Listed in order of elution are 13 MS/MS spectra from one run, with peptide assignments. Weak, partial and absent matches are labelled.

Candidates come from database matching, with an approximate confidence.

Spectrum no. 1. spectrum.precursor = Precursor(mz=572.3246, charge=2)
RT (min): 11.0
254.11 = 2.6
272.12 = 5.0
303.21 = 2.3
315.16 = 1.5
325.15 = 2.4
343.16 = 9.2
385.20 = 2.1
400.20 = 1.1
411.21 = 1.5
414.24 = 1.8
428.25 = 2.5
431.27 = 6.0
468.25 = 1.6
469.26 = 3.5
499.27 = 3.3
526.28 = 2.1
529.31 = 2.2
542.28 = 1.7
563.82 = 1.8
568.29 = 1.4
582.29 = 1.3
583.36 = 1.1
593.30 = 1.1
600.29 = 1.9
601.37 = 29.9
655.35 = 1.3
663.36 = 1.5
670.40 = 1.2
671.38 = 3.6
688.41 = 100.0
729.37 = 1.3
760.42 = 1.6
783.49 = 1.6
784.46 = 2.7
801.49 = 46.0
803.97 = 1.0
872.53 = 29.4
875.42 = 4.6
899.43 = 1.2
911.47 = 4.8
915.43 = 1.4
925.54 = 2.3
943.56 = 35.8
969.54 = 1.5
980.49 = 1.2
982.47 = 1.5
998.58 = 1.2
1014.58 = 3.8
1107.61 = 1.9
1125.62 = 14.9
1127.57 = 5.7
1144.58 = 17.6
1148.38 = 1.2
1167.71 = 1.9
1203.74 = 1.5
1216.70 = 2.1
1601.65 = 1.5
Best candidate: EAAAISGLQKR, confident
Mods: none
Molecular formula: C48H86N16O16
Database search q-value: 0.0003
Observed mass: 1142.635 Da
Order taken from the database: none
Ion assignments:
254.11	b3-18
272.12	b3
303.21	y2
315.16	a4
325.15	b4-18
343.16	b4
414.24	y3-17
428.25	y8-17(2+)
431.27	y3
563.82	precursor-17(2+)
582.29	b7-18
600.29	b7
601.37	y5
670.40	y6-18
671.38	y6-17
688.41	y6
784.46	y7-17
801.49	y7
872.53	y8
925.54	y9-18
943.56	y9
969.54	b10
1014.58	y10

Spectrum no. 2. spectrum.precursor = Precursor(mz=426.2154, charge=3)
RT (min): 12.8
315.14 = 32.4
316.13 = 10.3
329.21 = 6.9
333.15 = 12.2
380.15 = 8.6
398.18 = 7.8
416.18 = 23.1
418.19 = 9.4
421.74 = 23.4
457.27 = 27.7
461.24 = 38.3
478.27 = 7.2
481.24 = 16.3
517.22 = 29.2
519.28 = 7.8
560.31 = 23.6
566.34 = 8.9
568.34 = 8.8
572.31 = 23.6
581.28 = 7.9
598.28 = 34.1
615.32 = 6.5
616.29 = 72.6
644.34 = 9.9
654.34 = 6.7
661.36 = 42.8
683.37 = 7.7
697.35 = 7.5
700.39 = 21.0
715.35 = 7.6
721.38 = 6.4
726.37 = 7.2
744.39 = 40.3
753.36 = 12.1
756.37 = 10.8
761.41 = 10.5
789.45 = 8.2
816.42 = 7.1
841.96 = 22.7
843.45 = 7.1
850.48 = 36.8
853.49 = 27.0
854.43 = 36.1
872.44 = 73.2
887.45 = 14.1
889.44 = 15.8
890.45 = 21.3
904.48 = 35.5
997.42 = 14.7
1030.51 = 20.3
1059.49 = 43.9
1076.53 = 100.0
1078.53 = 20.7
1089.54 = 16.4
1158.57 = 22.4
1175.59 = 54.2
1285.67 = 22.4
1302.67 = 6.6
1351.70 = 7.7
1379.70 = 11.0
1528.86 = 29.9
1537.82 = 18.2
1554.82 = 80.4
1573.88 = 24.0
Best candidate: TVGDDKTVKQW, probable
Mods: none
Molecular formula: C56H89N15O19
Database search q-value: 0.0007
Observed mass: 1275.624 Da
Order taken from the database: G3-D4, Q10-W11
Ion assignments:
315.14	y2-18
316.13	y2-17
333.15	y2
457.27	internal-TVKQ
461.24	y3
560.31	y4
598.28	b6-18
616.29	b6
644.34	y5-17
661.36	y5
789.45	y6
887.45	y7-17
904.48	y7
1059.49	y9-17
1076.53	y9
1158.57	y10-17
1175.59	y10

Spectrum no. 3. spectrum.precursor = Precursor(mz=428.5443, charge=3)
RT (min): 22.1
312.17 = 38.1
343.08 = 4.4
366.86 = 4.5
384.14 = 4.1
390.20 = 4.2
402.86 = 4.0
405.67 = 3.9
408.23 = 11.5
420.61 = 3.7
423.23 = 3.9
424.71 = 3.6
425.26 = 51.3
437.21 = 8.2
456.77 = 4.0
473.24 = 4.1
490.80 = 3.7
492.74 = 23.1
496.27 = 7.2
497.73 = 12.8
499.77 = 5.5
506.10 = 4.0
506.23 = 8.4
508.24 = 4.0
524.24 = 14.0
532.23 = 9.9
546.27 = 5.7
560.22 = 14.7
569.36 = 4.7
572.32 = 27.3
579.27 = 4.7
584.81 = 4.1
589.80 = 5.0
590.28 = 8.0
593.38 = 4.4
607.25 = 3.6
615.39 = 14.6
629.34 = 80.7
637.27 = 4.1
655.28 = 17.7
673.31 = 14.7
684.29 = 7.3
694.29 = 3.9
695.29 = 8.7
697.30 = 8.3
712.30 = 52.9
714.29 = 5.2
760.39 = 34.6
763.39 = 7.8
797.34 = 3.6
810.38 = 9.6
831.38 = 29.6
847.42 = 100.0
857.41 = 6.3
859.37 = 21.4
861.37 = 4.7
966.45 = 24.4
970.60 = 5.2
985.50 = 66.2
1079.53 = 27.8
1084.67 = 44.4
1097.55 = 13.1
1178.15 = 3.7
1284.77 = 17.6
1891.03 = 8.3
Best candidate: DAIHSMGFIHR, confident
Mods: none
Molecular formula: C56H86N18O15S
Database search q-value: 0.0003
Observed mass: 1282.611 Da
Order taken from the database: H10-R11
Ion assignments:
312.17	y2
390.20	y10(3+)
408.23	y3-17
425.26	y3
437.21	b4
492.74	y8(2+)
506.23	b5-18
524.24	b5
572.32	y4
584.81	y10(2+)
629.34	y5
637.27	b6-18
655.28	b6
694.29	b7-18
712.30	b7
760.39	y6
831.38	a8
847.42	y7
859.37	b8
966.45	y8-18
1079.53	y9-18
1097.55	y9

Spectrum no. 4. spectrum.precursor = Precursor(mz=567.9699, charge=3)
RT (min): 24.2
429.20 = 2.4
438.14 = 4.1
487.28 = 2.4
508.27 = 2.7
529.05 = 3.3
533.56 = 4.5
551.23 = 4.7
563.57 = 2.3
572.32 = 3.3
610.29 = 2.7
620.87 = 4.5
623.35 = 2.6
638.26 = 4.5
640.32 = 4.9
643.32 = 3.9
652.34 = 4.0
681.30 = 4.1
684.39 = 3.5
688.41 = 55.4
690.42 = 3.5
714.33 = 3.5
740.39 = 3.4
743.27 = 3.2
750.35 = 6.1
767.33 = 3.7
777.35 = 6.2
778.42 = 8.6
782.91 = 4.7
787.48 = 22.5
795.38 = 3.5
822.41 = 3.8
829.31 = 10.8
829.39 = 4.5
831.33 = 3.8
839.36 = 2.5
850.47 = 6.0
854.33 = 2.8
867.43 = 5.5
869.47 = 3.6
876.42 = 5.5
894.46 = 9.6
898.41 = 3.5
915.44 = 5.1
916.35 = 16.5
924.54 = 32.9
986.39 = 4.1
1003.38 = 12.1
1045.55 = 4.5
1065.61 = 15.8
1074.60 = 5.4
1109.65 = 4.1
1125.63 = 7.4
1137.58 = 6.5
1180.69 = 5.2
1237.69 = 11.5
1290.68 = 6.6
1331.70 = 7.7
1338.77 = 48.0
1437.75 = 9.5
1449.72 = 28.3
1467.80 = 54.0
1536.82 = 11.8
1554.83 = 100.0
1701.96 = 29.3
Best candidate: FSETGAGKHVPRAVFV, confident
Mods: none
Molecular formula: C78H120N22O21
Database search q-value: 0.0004
Observed mass: 1700.888 Da
Order taken from the database: E3-G5, G7-K8, P11-V14, F15-V16
Ion assignments:
688.41	y6
787.48	y7
898.41	b9-17
924.54	y8
1109.65	y10
1180.69	y11
1437.75	b14
1467.80	y14
1536.82	y15-18
1554.83	y15

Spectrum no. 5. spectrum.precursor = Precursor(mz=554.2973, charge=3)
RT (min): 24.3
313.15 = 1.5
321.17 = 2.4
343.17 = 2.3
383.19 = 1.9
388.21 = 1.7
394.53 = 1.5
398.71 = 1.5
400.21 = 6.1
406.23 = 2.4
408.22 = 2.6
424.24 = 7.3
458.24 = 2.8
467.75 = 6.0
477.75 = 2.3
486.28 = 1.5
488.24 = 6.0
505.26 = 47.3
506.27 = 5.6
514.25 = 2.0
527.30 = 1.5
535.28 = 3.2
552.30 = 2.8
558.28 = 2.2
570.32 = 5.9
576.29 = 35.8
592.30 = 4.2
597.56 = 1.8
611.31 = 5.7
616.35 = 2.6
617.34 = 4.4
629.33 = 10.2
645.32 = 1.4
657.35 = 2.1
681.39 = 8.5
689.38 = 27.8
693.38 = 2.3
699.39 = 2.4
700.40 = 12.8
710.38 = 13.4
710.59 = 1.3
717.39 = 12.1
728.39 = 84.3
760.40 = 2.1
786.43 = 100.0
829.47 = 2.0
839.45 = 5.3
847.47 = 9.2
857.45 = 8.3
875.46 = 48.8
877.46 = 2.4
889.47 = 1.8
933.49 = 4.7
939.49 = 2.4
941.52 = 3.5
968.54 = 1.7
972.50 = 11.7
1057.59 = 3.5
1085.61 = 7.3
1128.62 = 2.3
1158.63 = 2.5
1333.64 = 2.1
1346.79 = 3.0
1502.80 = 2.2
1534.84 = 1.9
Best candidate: ASTKGPSVFPLAPSSKS, confident
Mods: none
Molecular formula: C74H121N19O24
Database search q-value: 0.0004
Observed mass: 1659.870 Da
Order taken from the database: A1-S2, T3-K4, G5-S7, P13-S14, S15-S17
Ion assignments:
321.17	y3
388.21	b4
400.21	internal-PSSK
458.24	y9-18(2+)
477.75	b10-18(2+)
505.26	y5
506.27	y5 iso1
558.28	y6-18
576.29	y6
611.31	b7-18
629.33	b7
689.38	y7
700.40	a8
710.38	b8-18
728.39	b8
786.43	y8
847.47	a9
857.45	b9-18
875.46	b9
933.49	y9
972.50	b10
1502.80	y15

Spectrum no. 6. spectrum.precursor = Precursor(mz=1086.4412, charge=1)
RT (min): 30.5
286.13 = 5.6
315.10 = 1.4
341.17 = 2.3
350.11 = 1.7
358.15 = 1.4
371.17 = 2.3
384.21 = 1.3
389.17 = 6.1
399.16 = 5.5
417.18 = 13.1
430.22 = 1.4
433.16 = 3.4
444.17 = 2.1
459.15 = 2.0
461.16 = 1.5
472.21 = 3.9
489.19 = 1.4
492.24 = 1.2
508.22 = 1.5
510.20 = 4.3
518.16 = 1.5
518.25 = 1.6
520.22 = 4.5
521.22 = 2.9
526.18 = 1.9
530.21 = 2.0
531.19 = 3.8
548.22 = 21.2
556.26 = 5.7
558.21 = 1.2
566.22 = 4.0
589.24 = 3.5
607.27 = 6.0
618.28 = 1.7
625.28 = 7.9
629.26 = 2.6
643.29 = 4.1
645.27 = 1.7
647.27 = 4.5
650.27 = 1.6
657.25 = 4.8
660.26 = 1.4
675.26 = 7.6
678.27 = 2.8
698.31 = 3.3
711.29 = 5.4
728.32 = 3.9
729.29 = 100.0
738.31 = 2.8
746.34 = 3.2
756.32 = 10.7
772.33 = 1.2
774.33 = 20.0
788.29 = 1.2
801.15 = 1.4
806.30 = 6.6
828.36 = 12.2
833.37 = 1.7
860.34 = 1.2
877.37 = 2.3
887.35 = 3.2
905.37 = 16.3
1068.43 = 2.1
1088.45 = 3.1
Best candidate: EEVPTSMMY, confident
Mods: none
Molecular formula: C46H71N9O17S2
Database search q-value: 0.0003
Observed mass: 1085.434 Da
Order taken from the database: P4-T5
Ion assignments:
350.11	internal-SMM
358.15	b3
417.18	internal-PTSM
444.17	y3
531.19	y4
548.22	internal-PTSMM
556.26	b5
625.28	b6-18
643.29	b6
711.29	y6-18
729.29	y6
746.34	a7
756.32	b7-18
774.33	b7
828.36	y7
877.37	a8
887.35	b8-18
905.37	b8
1068.43	precursor-18

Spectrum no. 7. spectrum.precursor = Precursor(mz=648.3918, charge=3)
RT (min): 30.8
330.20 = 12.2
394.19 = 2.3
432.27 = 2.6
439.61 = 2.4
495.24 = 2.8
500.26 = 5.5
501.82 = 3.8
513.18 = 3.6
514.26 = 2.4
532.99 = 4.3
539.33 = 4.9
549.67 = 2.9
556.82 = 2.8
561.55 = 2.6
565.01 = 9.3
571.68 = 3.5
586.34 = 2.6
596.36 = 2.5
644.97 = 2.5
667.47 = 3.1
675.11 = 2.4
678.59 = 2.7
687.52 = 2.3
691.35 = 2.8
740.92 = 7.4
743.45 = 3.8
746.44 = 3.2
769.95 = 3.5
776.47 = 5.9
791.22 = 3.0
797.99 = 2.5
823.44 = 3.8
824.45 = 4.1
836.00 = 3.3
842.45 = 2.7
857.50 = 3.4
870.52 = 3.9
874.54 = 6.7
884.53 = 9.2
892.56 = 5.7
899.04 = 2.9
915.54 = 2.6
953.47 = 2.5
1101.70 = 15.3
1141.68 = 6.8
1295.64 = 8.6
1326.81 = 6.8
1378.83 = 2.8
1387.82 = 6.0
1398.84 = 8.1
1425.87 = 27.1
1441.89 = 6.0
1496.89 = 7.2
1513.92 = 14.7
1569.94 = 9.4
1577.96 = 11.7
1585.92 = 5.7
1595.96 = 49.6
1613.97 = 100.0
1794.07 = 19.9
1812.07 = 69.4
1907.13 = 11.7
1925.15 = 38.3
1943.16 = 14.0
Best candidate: LLVRYTKKVPQVSTPTL, confident
Mods: none
Molecular formula: C90H155N23O24
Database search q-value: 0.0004
Observed mass: 1942.154 Da
Order taken from the database: L2-T6, P10-Q11, S13-T14, P15-T16
Ion assignments:
330.20	y3
500.26	y5-18
501.82	b8(2+)
746.44	b6
824.45	y8-18
842.45	y8
857.50	b7-17
874.54	b7
915.54	y16(2+)
1101.70	b9
1326.81	b11
1425.87	b12
1595.96	b14-18
1613.97	b14
1794.07	b16-18
1812.07	b16
1943.16	precursor

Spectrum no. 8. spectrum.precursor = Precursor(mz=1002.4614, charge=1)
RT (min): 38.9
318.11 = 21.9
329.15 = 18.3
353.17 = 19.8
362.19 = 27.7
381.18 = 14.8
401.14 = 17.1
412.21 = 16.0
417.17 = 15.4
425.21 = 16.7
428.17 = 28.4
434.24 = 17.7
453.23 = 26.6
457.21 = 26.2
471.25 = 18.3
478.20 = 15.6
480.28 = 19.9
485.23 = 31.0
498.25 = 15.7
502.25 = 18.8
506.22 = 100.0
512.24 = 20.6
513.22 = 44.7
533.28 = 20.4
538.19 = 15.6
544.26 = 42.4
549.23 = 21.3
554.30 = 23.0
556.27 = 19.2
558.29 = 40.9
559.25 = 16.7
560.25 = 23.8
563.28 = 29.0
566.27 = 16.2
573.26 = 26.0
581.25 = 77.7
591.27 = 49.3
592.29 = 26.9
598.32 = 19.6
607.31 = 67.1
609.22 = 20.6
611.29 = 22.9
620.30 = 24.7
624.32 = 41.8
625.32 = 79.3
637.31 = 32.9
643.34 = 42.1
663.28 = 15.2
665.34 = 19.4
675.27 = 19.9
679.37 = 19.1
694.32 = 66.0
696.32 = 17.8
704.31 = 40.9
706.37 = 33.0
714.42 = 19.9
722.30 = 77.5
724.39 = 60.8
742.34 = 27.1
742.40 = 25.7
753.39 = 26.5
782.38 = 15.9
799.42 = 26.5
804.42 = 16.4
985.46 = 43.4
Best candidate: MEGLAGYVY, probable
Mods: none
Molecular formula: C46H67N9O14S
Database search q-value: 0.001
Observed mass: 1001.454 Da
Order taken from the database: M1-E2, L4-A5, V8-Y9
Ion assignments:
318.11	b3
502.25	b5
559.25	b6
694.32	a7
704.31	b7-18
722.30	b7
742.40	y7
985.46	precursor-17

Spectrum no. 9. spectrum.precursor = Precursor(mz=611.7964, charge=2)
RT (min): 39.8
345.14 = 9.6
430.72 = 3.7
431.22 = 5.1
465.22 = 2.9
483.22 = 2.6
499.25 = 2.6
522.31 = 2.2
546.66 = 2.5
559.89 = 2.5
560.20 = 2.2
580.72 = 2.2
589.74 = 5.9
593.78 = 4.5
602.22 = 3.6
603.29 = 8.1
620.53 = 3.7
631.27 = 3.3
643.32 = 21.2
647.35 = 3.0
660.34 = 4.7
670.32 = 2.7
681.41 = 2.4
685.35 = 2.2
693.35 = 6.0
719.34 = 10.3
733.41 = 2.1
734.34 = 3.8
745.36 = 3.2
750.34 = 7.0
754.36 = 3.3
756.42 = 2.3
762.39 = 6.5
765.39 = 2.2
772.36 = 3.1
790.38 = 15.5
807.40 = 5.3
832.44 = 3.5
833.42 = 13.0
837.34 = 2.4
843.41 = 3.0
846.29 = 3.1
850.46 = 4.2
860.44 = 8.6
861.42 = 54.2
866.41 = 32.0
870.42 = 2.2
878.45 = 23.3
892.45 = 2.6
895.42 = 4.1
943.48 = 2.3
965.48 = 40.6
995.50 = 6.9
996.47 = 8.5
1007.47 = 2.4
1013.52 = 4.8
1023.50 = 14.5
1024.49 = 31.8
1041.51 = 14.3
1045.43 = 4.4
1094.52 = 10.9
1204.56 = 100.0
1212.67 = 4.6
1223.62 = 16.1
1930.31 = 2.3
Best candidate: QEVFRFAYY, confident
Mods: none
Molecular formula: C60H79N13O15
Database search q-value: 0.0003
Observed mass: 1221.578 Da
Order taken from the database: none
Ion assignments:
345.14	y2
430.72	b7-18(2+)
431.22	b7-17(2+)
603.29	precursor-17(2+)
643.32	b5-17
660.34	b5
719.34	y5
790.38	b6-17
807.40	b6
850.46	a7
860.44	b7-18
861.42	b7-17
866.41	y6
878.45	b7
965.48	y7
1013.52	a8
1023.50	b8-18
1024.49	b8-17
1041.51	b8
1094.52	y8

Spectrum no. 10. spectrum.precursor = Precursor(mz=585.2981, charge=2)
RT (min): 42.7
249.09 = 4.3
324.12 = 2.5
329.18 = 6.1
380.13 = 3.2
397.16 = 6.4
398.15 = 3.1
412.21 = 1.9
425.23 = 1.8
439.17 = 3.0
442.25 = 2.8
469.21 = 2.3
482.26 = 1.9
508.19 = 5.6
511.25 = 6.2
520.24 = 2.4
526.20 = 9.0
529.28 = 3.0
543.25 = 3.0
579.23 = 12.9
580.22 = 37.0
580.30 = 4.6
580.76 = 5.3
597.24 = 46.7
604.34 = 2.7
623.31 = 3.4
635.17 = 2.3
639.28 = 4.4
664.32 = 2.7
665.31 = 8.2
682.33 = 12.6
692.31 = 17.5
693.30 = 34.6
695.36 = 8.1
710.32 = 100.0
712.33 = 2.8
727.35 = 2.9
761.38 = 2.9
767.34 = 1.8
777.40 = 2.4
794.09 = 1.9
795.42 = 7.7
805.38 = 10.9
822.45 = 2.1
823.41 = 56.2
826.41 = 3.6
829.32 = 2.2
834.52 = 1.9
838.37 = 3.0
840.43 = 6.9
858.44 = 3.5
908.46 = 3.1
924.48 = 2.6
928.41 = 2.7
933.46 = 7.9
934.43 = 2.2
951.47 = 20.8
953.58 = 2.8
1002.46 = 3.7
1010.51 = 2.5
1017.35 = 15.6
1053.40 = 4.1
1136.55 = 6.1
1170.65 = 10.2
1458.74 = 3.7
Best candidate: QHMEALLQSL, confident
Mods: none
Molecular formula: C50H84N14O16S
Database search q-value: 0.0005
Observed mass: 1168.582 Da
Order taken from the database: Q1-M3, S9-L10
Ion assignments:
249.09	b2-17
329.18	y3-18
380.13	b3-17
397.16	b3
398.15	internal-HME
412.21	b7(2+)
508.19	b4-18
526.20	b4
579.23	b5-18
580.22	b5-17
597.24	b5
682.33	a6
692.31	b6-18
693.30	b6-17
710.32	b6
795.42	a7
805.38	b7-18
823.41	b7
933.46	b8-18
934.43	b8-17
951.47	b8

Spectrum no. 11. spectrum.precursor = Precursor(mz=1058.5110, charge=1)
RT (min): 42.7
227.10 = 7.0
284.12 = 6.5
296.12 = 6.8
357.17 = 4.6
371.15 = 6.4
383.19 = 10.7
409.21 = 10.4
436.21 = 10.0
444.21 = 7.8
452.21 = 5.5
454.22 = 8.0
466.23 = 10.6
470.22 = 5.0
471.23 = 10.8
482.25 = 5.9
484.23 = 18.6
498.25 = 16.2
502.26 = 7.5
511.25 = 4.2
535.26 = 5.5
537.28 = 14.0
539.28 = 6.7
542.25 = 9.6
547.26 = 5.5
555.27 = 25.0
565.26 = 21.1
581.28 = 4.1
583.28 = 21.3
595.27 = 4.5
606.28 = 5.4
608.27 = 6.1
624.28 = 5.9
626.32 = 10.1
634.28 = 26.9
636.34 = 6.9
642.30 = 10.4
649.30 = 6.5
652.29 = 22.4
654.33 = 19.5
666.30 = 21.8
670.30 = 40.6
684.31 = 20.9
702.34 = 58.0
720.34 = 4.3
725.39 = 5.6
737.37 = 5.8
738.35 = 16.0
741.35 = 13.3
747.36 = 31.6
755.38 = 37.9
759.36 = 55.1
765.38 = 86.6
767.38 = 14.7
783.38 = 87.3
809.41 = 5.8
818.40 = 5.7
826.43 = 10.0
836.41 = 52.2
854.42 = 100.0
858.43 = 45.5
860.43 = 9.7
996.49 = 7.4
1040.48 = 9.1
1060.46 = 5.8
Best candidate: EAVGPESLAW, confident
Mods: none
Molecular formula: C48H71N11O16
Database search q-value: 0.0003
Observed mass: 1057.504 Da
Order taken from the database: E1-A2, E6-S7
Ion assignments:
227.10	internal-PE
357.17	b4
371.15	internal-GPES
383.19	internal-VGPE
436.21	b5-18
454.22	b5
498.25	internal-PESLA
565.26	b6-18
642.30	a7
652.29	b7-18
670.30	b7
702.34	y6
741.35	y7-18
759.36	y7
765.38	b8-18
783.38	b8
826.43	a9
836.41	b9-18
854.42	b9
858.43	y8
1040.48	precursor-18

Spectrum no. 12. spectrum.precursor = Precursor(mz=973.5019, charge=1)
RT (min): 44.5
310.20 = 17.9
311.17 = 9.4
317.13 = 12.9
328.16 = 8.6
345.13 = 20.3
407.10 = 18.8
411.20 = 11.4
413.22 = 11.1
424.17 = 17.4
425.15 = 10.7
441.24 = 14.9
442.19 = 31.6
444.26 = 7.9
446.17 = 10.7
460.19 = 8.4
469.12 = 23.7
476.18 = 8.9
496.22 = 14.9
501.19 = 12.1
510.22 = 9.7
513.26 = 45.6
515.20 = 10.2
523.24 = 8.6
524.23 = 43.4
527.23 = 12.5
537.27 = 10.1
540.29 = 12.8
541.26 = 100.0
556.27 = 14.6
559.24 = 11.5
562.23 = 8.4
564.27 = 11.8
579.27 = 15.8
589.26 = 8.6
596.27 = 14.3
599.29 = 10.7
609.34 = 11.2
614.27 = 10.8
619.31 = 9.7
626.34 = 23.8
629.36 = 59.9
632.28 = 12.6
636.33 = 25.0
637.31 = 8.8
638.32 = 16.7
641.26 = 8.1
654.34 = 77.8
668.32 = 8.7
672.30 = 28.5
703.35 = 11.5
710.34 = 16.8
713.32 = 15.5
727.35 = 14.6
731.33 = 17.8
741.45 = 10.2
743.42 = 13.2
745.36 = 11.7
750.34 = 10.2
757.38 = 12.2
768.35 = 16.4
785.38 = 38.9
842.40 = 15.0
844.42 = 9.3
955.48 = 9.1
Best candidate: TENPVIMGL, confident
Mods: none
Molecular formula: C42H72N10O14S
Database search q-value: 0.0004
Observed mass: 972.495 Da
Order taken from the database: T1-N3
Ion assignments:
310.20	internal-PVI
311.17	internal-NPV
345.13	b3
442.19	b4
513.26	a5
523.24	b5-18
524.23	b5-17
541.26	b5
626.34	a6
629.36	y6
636.33	b6-18
637.31	b6-17
654.34	b6
757.38	a7
768.35	b7-17
785.38	b7
842.40	b8
955.48	precursor-18

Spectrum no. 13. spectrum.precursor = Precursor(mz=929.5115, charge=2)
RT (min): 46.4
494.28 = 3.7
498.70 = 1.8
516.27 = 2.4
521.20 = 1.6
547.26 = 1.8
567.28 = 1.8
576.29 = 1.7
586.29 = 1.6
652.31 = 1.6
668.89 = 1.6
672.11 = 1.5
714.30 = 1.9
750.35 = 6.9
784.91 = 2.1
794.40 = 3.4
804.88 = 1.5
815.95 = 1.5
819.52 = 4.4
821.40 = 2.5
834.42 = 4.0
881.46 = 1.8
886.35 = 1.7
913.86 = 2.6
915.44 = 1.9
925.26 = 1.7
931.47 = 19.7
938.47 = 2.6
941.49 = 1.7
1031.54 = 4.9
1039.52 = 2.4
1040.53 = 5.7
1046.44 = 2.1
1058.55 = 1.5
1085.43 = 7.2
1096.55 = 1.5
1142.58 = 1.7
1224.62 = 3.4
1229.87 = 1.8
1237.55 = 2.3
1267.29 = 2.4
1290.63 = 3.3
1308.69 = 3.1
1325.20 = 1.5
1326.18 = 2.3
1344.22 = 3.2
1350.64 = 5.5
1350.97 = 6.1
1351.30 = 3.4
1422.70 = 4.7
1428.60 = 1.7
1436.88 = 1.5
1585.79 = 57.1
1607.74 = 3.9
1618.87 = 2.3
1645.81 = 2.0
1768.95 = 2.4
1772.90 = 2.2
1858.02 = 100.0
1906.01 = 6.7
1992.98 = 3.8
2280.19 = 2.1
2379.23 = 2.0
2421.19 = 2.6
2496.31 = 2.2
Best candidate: LVTLAAHLPAEFTPAVHA, possible; VVFGGFM[Oxidation]VVSAIGIFLVS, unlikely
More than one peptide fits the precursor and some of the fragments.
Observed mass: 1857.008 Da
Ion assignments (top candidate):
494.28	y5
819.52	b8
1039.52	y10
1645.81	y16
1768.95	b17
1858.02	precursor

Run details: This one is from Homo sapiens. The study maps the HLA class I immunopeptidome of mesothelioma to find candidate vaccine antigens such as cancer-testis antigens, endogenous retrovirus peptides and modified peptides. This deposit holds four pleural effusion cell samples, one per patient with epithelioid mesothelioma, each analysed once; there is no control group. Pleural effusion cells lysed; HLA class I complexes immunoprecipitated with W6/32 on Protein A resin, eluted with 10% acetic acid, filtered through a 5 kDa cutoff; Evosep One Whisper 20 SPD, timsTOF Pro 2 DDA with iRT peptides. Recorded for this sample: material: pleural effusion cells; clinical group: epithelioid malignant pleural mesothelioma; extract: HLA class I peptides (W6/32 immunoprecipitation). The peptides went into the measurement without being digested by a protease. Instrument used: Bruker Daltonics timsTOF series.